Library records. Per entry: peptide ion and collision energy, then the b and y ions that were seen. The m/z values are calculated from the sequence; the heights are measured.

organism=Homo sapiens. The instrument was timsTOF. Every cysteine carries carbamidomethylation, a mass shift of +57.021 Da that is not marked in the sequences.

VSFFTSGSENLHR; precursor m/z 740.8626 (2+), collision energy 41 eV
BEGIN PEAKS
334.1761 39.43 "b3"
582.2922 27.88 "b5"
755.3795 100.00 "y6"
812.4009 93.26 "y7"
899.4330 100.00 "y8"
1000.4807 81.74 "y9"
1294.6174 91.36 "y11"
END PEAKS

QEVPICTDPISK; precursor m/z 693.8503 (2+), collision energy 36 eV
BEGIN PEAKS
258.1085 73.10 "b2"
357.1768 75.29 "b3"
444.2816 56.98 "y4"
567.3137 88.18 "b5"
820.3869 100.00 "y7"
933.4710 24.73 "y8"
1030.5238 66.65 "y9"
1129.5922 34.40 "y10"
END PEAKS

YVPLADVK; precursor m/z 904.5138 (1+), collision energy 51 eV
BEGIN PEAKS
360.1918 31.71 "b3"
432.2453 33.67 "y4"
473.2758 30.25 "b4"
544.3130 45.85 "b5"
545.3293 24.39 "y5"
642.3821 100.00 "y6"
659.3399 32.69 "b6"
741.4505 16.59 "y7"
758.4083 33.18 "b7"
END PEAKS

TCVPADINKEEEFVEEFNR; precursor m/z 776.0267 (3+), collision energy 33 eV
BEGIN PEAKS
262.0856 67.92 "b2"
289.1619 36.57 "y2"
361.1540 70.90 "b3"
458.2068 45.53 "b4"
500.2500 61.96 "b9²⁺"
565.2729 36.57 "y4"
629.2926 29.86 "b11²⁺"
693.8139 64.16 "b12²⁺"
694.3155 34.33 "y5"
757.3549 14.18 "b7"
785.3626 59.72 "y12²⁺"
793.3839 6.71 "y6"
816.8823 68.65 "b14²⁺"
841.9047 100.00 "y13²⁺"
871.3978 23.13 "b8"
899.4182 54.49 "y14²⁺"
934.9367 84.33 "y15²⁺"
945.9249 58.94 "b16²⁺"
983.4631 75.39 "y16²⁺"
1019.4592 47.75 "b17²⁺"
1032.9973 97.02 "y17²⁺"
1327.5801 34.33 "y10"
END PEAKS

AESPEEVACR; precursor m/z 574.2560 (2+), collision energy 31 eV
BEGIN PEAKS
201.0870 42.41 "b2"
288.1190 44.95 "b3"
406.1867 74.71 "y3"
505.2551 93.02 "y4"
634.2977 56.98 "y5"
763.3403 46.83 "y6"
860.3931 100.00 "y7"
947.4251 46.83 "y8"
END PEAKS

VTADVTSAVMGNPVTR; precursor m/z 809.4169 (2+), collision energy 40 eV
BEGIN PEAKS
387.1874 59.13 "b4"
472.2878 32.40 "y4"
486.2558 60.55 "b5"
586.3307 41.55 "y5"
587.3035 19.02 "b6"
643.3522 62.70 "y6"
674.3356 57.03 "b7"
745.3727 61.96 "b8"
774.3927 75.34 "y7"
844.4411 17.60 "b9"
873.4611 100.00 "y8"
944.4982 20.42 "y9"
1031.5303 59.13 "y10"
1032.5031 64.06 "b11"
1132.5779 66.21 "y11"
1231.6464 30.27 "y12"
1346.6732 16.91 "y13"
END PEAKS

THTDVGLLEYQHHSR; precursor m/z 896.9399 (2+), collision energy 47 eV
BEGIN PEAKS
455.1885 31.69 "b4"
611.2784 100.00 "b6"
1069.5173 40.14 "y8"
1239.6229 23.94 "y10"
1554.7660 13.38 "y13"
END PEAKS

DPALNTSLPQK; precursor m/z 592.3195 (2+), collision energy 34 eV
BEGIN PEAKS
284.1241 57.03 "b3"
372.2242 29.91 "y3"
397.2082 49.54 "b4"
572.3402 100.00 "y5"
673.3879 74.76 "y6"
787.4308 34.57 "y7"
900.5149 46.73 "y8"
971.5520 50.49 "y9"
END PEAKS

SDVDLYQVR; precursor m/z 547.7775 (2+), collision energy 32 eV
BEGIN PEAKS
203.0663 14.76 "b2"
274.1874 7.56 "y2"
302.1347 12.18 "b3"
402.2459 27.49 "y3"
417.1616 23.06 "b4"
530.2457 10.15 "b5"
565.3093 100.00 "y4"
678.3933 60.16 "y5"
793.4203 89.31 "y6"
892.4887 27.69 "y7"
1007.5156 8.67 "y8"
END PEAKS

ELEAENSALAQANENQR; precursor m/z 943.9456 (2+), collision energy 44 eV
BEGIN PEAKS
546.2631 100.00 "y4"
731.3431 82.42 "y6"
773.3312 94.58 "b7"
844.3683 78.37 "b8"
859.4017 50.00 "y7"
930.4388 89.21 "y8"
1114.5599 50.00 "y10"
1156.5481 12.16 "b11"
END PEAKS